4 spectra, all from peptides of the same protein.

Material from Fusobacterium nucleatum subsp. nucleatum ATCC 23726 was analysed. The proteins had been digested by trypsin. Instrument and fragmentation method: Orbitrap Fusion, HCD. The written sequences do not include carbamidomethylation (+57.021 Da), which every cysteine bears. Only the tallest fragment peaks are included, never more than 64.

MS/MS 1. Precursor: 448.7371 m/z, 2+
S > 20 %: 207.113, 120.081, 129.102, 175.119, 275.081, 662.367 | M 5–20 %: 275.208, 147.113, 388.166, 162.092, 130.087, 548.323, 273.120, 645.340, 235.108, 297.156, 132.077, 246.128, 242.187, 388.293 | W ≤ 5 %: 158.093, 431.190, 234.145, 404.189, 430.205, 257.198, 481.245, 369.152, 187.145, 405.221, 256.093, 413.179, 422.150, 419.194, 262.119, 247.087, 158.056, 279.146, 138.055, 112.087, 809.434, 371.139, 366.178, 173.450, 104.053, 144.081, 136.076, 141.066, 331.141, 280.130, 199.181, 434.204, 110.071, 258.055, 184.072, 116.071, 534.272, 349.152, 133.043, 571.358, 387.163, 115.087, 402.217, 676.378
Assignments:
m/z 147.113: y1
m/z 275.208: y2
m/z 388.293: y3
m/z 548.323: y4
m/z 662.367: y5
m/z 809.434: y6
m/z 405.221: y6 2+
m/z 235.108: b2
m/z 349.152: b3
m/z 129.102: y1-H2O
m/z 130.087: y1-NH3
m/z 257.198: y2-H2O
m/z 645.340: y5-NH3
m/z 331.141: b3-H2O
m/z 207.113: a2
m/z 242.187: LK internal
m/z 247.087: NC-CO internal
m/z 262.119: FN internal
m/z 275.081: NC internal
m/z 388.166: NCL internal
m/z 402.217: CLK internal
m/z 422.150: FNC internal
m/z 120.081: immonium F
m/z 133.043: immonium C(cam)
Best match: SFNCLKK
Confidence: high

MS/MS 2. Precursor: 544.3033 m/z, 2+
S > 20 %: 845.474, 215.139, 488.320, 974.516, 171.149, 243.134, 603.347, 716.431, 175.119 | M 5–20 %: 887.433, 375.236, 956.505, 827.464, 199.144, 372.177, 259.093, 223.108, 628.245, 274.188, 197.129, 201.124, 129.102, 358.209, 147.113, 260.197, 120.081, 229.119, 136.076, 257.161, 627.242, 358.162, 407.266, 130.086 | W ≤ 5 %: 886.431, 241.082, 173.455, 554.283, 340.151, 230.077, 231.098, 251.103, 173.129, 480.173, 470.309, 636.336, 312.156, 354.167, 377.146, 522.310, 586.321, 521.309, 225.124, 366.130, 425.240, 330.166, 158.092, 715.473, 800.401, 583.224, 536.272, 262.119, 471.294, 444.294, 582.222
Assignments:
m/z 175.119: y1
m/z 274.188: y2
m/z 375.236: y3
m/z 488.320: y4
m/z 603.347: y5
m/z 716.431: y6
m/z 845.474: y7
m/z 974.516: y8
m/z 243.134: b2
m/z 372.177: b3
m/z 158.092: y1-NH3
m/z 257.161: y2-NH3
m/z 358.209: y3-NH3
m/z 470.309: y4-H2O
m/z 471.294: y4-NH3
m/z 586.321: y5-NH3
m/z 827.464: y7-H2O
m/z 956.505: y8-H2O
m/z 225.124: b2-H2O
m/z 354.167: b3-H2O
m/z 215.139: a2
m/z 173.129: TV-CO internal
m/z 201.124: TV internal
m/z 229.119: LD internal
m/z 231.098: EE-CO internal
m/z 241.082: EE-H2O internal
m/z 259.093: EE internal
m/z 312.156: DLT-H2O internal
m/z 330.166: DLT internal
m/z 340.151: ELD-H2O internal
m/z 358.162: ELD internal
Best match: IEELDLTVR
Confidence: high
Probably co-isolated: VVSYDNFIK, charge 2, m/z 542.79; its peaks: y1 147.113, b2 199.144, y2 260.197, y3 407.266, y4 521.309, y5 636.336, y7 886.431

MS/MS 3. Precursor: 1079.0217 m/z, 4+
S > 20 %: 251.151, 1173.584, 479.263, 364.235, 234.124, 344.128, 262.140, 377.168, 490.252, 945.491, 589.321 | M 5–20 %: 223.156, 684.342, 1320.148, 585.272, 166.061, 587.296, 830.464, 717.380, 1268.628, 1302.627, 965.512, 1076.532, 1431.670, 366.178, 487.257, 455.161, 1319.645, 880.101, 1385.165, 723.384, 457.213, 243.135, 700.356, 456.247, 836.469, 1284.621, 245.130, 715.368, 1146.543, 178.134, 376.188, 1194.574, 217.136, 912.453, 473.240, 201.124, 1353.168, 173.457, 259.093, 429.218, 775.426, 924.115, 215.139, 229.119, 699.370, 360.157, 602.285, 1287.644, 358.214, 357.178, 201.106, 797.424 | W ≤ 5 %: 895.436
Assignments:
m/z 262.140: y2
m/z 377.168: y3
m/z 490.252: y4
m/z 589.321: y5
m/z 717.380: y6
m/z 830.464: y7
m/z 945.491: y8
m/z 1076.532: y9
m/z 1173.584: y10
m/z 587.296: y10 2+
m/z 1302.627: y11
m/z 1431.670: y12
m/z 251.151: b2
m/z 364.235: b3
m/z 479.263: b4
m/z 723.384: b6
m/z 836.469: b7
m/z 965.512: b8
m/z 1319.645: b22 2+
m/z 880.101: b22 3+
m/z 1385.165: b23 2+
m/z 699.370: y6-H2O
m/z 700.356: y6-NH3
m/z 1284.621: y11-H2O
m/z 223.156: a2
m/z 201.124: LD-CO internal
m/z 215.139: LE-CO internal
m/z 217.136: PF-CO internal
m/z 229.119: LD internal
m/z 243.135: LE internal
m/z 245.130: PF internal
m/z 259.093: EE internal
m/z 344.128: PMD internal
m/z 357.178: ENL internal
m/z 358.214: PFL internal
m/z 360.157: DPF internal
m/z 366.178: HLD internal
m/z 456.247: DIQV internal
m/z 457.213: PMDI internal
m/z 473.240: LDPF internal
m/z 487.257: PFLE internal
m/z 585.272: PMDIQ internal
m/z 684.342: PMDIQV internal
m/z 1320.148: b22 2+ isotope
Best match: LHLDPFLEIGNKM(+15.99)ENLRDDIEEMIEEPMDIQVIDDK
Confidence: fairly high
Other contenders: LHLDPFLEIGNKMENLRDDIEEM(+15.99)IEEPMDIQVIDDK (very low)
The doubt is over which residue is modified.

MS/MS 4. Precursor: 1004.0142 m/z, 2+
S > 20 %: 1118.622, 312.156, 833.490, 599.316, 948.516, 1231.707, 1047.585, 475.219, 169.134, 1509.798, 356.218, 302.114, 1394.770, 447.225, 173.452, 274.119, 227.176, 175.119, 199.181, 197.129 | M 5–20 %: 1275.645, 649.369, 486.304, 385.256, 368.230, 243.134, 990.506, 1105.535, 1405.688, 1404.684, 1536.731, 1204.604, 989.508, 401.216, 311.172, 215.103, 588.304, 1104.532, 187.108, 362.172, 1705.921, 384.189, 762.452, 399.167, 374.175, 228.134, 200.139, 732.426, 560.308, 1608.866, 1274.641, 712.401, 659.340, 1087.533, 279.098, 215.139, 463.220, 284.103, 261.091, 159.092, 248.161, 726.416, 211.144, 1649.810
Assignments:
m/z 175.119: y1
m/z 385.256: y3
m/z 486.304: y4
m/z 649.369: y5
m/z 762.452: y6
m/z 833.490: y7
m/z 948.516: y8
m/z 1047.585: y9
m/z 1118.622: y10
m/z 1231.707: y11
m/z 1394.770: y12
m/z 1509.798: y13
m/z 1608.866: y14
m/z 1705.921: y15
m/z 302.114: b2
m/z 399.167: b3
m/z 368.230: y3-NH3
m/z 284.103: b2-H2O
m/z 274.119: a2
m/z 169.134: PV-CO internal
m/z 187.108: VD-CO internal
m/z 197.129: PV internal
m/z 211.144: PI internal
m/z 215.103: VD internal
m/z 279.098: DY internal
m/z 312.156: PVD internal
m/z 362.172: YTP internal
m/z 463.220: DYIA internal
m/z 475.219: PVDY internal
m/z 588.304: PVDYI internal
m/z 659.340: PVDYIA internal
m/z 159.092: immonium W
Best match: DWPVDYIAVDAIYTPIR
Confidence: high

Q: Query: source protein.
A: DNA-directed RNA polymerase subunit alpha (rpoA, Q8RE44).

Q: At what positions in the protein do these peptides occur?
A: DWPVDYIAVDAIYTPIR (160-176), LHLDPFLEIGNKMENLRDDIEEMIEEPMDIQVIDDK (221-256), IEELDLTVR (262-270), SFNCLKK (271-277).

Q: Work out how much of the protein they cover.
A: 21% of the sequence (69 out of 326 residues).